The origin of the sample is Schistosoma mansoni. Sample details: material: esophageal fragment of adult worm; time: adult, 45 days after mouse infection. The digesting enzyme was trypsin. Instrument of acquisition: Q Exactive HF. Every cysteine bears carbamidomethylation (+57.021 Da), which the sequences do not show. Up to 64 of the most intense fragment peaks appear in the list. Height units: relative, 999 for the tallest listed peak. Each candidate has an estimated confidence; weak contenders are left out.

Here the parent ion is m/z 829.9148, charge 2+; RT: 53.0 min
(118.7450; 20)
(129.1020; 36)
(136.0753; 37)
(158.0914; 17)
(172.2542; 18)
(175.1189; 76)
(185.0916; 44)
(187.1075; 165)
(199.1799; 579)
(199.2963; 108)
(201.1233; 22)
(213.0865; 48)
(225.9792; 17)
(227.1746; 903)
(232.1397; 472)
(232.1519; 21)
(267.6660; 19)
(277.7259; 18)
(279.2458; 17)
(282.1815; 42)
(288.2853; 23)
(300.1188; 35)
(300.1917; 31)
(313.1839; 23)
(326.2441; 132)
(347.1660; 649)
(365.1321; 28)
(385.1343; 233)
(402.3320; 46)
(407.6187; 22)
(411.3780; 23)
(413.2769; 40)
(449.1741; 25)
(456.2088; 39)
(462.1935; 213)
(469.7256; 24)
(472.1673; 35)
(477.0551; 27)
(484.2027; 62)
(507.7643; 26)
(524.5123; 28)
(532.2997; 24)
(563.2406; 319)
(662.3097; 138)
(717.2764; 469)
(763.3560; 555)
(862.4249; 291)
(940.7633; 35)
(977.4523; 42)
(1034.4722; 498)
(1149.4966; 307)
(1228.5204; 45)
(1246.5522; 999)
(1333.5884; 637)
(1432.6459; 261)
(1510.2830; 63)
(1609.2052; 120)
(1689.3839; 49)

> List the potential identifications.
LLVSPDGDVTVTN[Deamidated]DGR, probability 0.99

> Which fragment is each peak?
y1 175.12; y2 232.14; y3 347.17; y4 462.19; y5 563.24; y6 662.31; y7 763.36; y8 862.42; y9 977.45; y10 1034.47; y11 1149.50; y12 1246.55; y13 1333.59; y14 1432.65; b2 227.17; b3 326.24; b4 413.28; y1-NH3 158.09; a2 199.18; internal SP 185.09; internal VS 187.11; internal VT 201.12; internal PD 213.09; internal LVS-H2O 282.18; internal SPD 300.12; internal LVS 300.19; internal PDGD 385.13; internal PDGDV 484.20

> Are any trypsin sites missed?
No.

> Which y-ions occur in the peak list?
y1, y2, y3, y4, y5, y6, y7, y8, y9, y10, y11, y12, y13 and y14.

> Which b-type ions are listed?
b2, b3 and b4.